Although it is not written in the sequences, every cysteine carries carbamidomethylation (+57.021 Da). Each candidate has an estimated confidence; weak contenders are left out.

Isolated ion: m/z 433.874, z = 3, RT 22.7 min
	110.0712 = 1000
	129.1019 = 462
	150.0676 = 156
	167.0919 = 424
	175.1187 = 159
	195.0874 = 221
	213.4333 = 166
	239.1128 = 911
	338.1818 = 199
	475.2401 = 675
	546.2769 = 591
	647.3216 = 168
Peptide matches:
1. THLDDATAHYR (very strong)
Mods: none
Monoisotopic mass: 1298.6004 Da
Bond coverage: 6 of 10
Protein match: Pyruvate dehydrogenase [ubiquinone] (poxB, A0A4Y4B5I4)
Residues: 328-338
Neutral mass: 1298.600 Da
Peaks accounted for:
* 175.1187 = y1
* 338.1818 = y2
* 475.2401 = y3
* 546.2769 = y4
* 647.3216 = y5
* 239.1128 = b2
* 110.0712 = immonium H

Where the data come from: The biological material was derived from Microbacterium sp. Peptides were produced with trypsin as the protease. Spectrometer: Q Exactive HF.